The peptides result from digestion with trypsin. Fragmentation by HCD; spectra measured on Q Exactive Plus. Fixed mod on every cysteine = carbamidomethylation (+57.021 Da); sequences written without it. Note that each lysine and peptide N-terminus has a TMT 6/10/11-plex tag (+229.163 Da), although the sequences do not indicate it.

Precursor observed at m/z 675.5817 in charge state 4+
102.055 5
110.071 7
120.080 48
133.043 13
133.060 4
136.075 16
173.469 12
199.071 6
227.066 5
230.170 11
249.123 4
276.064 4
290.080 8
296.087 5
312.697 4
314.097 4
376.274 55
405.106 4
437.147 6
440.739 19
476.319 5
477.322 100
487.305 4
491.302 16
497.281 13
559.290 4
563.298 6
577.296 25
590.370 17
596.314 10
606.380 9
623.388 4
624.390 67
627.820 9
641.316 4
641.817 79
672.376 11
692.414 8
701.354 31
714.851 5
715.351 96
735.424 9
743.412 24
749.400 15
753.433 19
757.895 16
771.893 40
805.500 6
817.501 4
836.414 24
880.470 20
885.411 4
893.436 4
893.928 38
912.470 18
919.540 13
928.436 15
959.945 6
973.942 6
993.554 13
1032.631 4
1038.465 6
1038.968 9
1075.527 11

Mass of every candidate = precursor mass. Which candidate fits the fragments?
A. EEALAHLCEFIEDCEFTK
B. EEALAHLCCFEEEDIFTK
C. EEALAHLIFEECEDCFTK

A: EEALAHLCEFIEDCEFTK.

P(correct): 0.99
What each peak is: 102.055 is imm. E, 110.071 is imm. H, 120.080 is imm. F, 133.043 is imm. C(cam), 230.170 is tag ion, 249.123 is internal FT, 276.064 is internal DC, 290.080 is internal CE, 312.697 is y3++, 376.274 is y1, 405.106 is internal EDC, 437.147 is internal CEF, 440.739 is b6++, 477.322 is y2, 497.281 is b7++, 559.290 is b3, 577.296 is b8++, 606.380 is y3-H2O, 624.390 is y3, 641.817 is b9++, 672.376 is b4, 715.351 is b10++, 735.424 is y4-H2O, 743.412 is b5, 753.433 is y4, 771.893 is b11++, 836.414 is b12++, 880.470 is b6, 893.928 is b13++, 973.942 is b14++, 993.554 is b7, 1038.465 is b15++, 1038.968 is b15++ iso1
Apparently also in the isolation window: YNLEYYMNLVDK [z=3] - 491.302 is y2, 590.370 is y3, 749.400 is b4, 817.501 is y5, 912.470 is b5, 1075.527 is b6